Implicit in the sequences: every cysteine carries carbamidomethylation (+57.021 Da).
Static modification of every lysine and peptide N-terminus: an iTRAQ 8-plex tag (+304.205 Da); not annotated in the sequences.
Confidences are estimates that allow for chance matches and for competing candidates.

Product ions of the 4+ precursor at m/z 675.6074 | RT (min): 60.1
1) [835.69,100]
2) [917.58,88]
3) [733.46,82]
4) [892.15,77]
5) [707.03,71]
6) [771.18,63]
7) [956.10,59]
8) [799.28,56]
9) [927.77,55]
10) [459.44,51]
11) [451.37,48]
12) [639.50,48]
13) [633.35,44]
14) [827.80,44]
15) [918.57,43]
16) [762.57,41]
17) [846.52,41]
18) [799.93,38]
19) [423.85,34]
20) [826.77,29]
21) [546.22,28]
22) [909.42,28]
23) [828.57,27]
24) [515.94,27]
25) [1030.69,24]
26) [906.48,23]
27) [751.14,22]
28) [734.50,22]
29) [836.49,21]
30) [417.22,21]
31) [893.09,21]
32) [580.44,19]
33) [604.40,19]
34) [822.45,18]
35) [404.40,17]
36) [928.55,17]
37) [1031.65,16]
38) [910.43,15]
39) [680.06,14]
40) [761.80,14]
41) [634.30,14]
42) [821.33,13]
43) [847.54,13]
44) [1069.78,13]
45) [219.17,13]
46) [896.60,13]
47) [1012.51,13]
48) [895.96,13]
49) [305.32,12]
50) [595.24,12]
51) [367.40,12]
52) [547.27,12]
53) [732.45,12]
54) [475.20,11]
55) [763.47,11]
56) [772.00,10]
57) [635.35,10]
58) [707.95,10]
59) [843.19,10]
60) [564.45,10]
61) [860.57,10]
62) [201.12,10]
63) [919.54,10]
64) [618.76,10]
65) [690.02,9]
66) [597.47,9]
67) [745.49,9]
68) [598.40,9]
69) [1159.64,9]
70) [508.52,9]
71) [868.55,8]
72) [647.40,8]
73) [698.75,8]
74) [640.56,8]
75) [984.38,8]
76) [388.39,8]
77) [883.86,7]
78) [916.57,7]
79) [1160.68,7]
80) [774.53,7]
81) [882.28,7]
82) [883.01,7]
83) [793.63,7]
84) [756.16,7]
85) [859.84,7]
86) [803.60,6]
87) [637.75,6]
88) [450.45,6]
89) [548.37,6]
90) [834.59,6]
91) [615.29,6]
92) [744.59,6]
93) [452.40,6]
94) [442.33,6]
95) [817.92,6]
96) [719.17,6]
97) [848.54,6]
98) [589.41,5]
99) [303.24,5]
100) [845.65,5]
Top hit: VAEELALEQAKM(ox)ESENQR
Estimated confidence: 0.99
Mods: oxidation on M12
Molecular formula: C99[13C]14H191N31[15N]2O40S
Precursor error: -1.9 ppm
Intensity explained: 46%
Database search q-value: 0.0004
Neutral mass: 2698.400 Da
Identified fragments: 303.24 [y2+], 404.40 [b1+], 417.22 [y3+], 546.22 [y4+], 547.27 [y4+ 13C], 604.40 [b3+], 615.29 [y5-H2O+], 633.35 [y5+], 634.30 [y5+ 13C], 680.06 [b10++], 707.03 [y9++], 733.46 [b4+], 734.50 [b4+ 13C], 771.18 [y10++], 835.69 [y11++], 846.52 [b5+], 847.54 [b5+ 13C], 883.01 [y12-H2O++], 892.15 [y12++], 909.42 [y7+], 910.43 [y7+ 13C], 917.58 [b6+], 918.57 [b6+ 13C], 927.77 [y13++], 1030.69 [b7+], 1031.65 [b7+ 13C], 1159.64 [b8+], 1160.68 [b8+ 13C]

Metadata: The sample was obtained from Rattus rattus. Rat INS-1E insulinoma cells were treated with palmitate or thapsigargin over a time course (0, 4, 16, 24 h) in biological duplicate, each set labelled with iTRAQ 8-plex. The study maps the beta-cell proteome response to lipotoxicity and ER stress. Experimental condition: material: INS-1E insulinoma cells; strain: INS-1E. The protein sample was treated with trypsin for digestion. The spectra come from LTQ Orbitrap Velos, and fragmentation was by CID. Low-resolution MS/MS; allow 0.5 m/z on fragment masses.